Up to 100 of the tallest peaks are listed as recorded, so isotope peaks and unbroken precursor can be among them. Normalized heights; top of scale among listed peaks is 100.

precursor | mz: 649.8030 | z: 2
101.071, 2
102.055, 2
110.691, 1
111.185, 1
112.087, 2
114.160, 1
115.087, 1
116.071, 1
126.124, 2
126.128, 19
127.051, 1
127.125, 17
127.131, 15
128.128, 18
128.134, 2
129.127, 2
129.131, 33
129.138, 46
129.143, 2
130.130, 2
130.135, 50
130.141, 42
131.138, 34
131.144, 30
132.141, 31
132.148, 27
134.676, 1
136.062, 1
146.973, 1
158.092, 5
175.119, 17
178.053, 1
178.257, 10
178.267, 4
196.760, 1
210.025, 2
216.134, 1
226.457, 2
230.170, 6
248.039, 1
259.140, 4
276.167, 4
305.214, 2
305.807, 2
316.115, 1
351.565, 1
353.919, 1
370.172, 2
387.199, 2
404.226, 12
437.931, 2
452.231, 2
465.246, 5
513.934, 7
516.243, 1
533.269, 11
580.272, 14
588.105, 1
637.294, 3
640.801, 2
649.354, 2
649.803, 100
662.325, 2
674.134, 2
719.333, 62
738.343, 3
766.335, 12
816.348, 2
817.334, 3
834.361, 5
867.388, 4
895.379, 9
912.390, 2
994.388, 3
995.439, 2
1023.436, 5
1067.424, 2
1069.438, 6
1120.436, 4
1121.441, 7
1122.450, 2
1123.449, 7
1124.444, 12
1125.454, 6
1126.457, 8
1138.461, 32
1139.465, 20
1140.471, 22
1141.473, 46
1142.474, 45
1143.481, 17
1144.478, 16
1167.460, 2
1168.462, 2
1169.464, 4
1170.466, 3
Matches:
1. (tmtpro)-C(cam)DGEEQTR (99%)
Molecular formula: C44[13C]7H84N14[15N]2O21S | Precursor error: +1.6 ppm | Matched intensity: 67%
Assigned peaks: 101.07: immonium Q | 102.06: immonium E | 112.09: immonium R-NH3 | 126.12: reporter ion | 126.13: reporter ion | 127.13: reporter ion | 127.13: reporter ion | 128.13: reporter ion | 128.13: reporter ion | 129.13: reporter ion | 129.13: reporter ion | 129.14: reporter ion | 129.14: reporter ion | 130.13: reporter ion | 130.14: reporter ion | 130.14: reporter ion | 131.14: reporter ion | 131.14: reporter ion | 132.14: reporter ion | 132.15: reporter ion | 158.09: y_1-NH3 | 175.12: y_1 | 259.14: y_2-NH3 | 276.17: y_2 | 305.21: whole tag | 316.12: int GEE | 387.20: y_3-NH3 | 404.23: y_3 | 465.25: b_1 | 516.24: y_4-NH3 | 533.27: y_4 | 580.27: b_2 | 637.29: b_3 | 640.80: precursor-H2O²⁺ | 649.80: precursor²⁺ | 719.33: y_6 | 738.34: a_4 | 766.34: b_4 | 816.35: y_7-H2O | 817.33: y_7-NH3 | 834.36: y_7 | 867.39: a_5 | 895.38: b_5 | 995.44: a_6 | 1023.44: b_6

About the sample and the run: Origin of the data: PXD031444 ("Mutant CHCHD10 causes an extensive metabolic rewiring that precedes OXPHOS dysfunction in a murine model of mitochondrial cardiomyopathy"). The sample analysed here came from Mus musculus. The sample: material: heart. Protein digestion was performed with trypsin. The fragmentation method was HCD, and the measurements were made on Orbitrap Fusion Lumos.